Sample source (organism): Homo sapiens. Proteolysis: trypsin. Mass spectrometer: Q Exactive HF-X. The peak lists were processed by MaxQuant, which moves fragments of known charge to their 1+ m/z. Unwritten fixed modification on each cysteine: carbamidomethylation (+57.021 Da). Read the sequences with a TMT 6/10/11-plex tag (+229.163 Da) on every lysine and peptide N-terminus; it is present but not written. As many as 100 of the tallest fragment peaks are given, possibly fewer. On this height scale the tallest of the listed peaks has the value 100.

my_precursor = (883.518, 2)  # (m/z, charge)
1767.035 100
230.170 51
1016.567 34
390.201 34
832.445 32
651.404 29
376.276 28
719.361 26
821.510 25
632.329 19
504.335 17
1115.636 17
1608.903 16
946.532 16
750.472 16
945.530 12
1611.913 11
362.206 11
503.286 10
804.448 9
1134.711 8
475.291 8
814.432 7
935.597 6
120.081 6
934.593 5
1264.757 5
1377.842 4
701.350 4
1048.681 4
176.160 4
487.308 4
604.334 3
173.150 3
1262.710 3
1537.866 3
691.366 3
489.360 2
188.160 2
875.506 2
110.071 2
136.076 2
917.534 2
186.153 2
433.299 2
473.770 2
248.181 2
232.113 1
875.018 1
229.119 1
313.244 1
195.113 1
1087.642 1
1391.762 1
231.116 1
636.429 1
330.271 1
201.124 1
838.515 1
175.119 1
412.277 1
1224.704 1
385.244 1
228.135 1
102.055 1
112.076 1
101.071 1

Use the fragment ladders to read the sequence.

The 2+ precursor ion, m/z 883.518, has neutral mass 1765.021 Da.

From a start of water plus a proton (19.018), the y ions read from the C-terminal end:
y1 376.276: +357.258 = K(+229.16)
y2 504.335: +128.059 = Q
y3 651.404: +147.069 = F
y4 750.472: +99.068 = V
y5 821.510: +71.038 = A
y6 934.593: +113.083 = L/I
y8 1134.711: +200.118 = possibly L/I + S, or T + V (order not shown)
Beyond the last y ion, up to the whole peptide (MH+): 631.32 = an unassigned stretch

The b series is read from the N-terminus and starts from a proton (1.007):
b1 390.201: +389.194 = C(+57.02) with the terminal +229.16
b2 503.286: +113.085 = L/I
b3 632.329: +129.043 = E
b4 719.361: +87.032 = S
b5 832.445: +113.084 = L/I
b6 945.530: +113.085 = L/I
b7 1016.567: +71.037 = A
b8 1115.636: +99.069 = V
b9 1262.710: +147.074 = F
The last b ion falls 485.31 short of MH+ minus water, which corresponds to possibly K(+229.16) + Q (order not shown)

The peptide matched here is CIESLIAVFQK; its mass is calculated as 1765.021 Da. Caveat: nothing in these steps tells L from I.

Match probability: 99%
Matched peaks: 101.071 is imm(Q); 102.055 is imm(E); 120.081 is imm(F); 201.124 is SL internal; 230.170 is intact tag; 362.206 is a1; 376.276 is y1; 385.244 is SLIA internal; 390.201 is b1; 475.291 is a2; 487.308 is y2-NH3; 503.286 is b2; 504.335 is y2; 604.334 is a3; 632.329 is b3; 651.404 is y3; 691.366 is a4; 701.350 is b4-H2O; 719.361 is b4; 750.472 is y4; 804.448 is a5; 814.432 is b5-H2O; 821.510 is y5; 832.445 is b5; 917.534 is a6; 934.593 is y6; 935.597 is y6 iso1; 945.530 is b6; 1016.567 is b7; 1087.642 is a8; 1115.636 is b8; 1134.711 is y8; 1262.710 is b9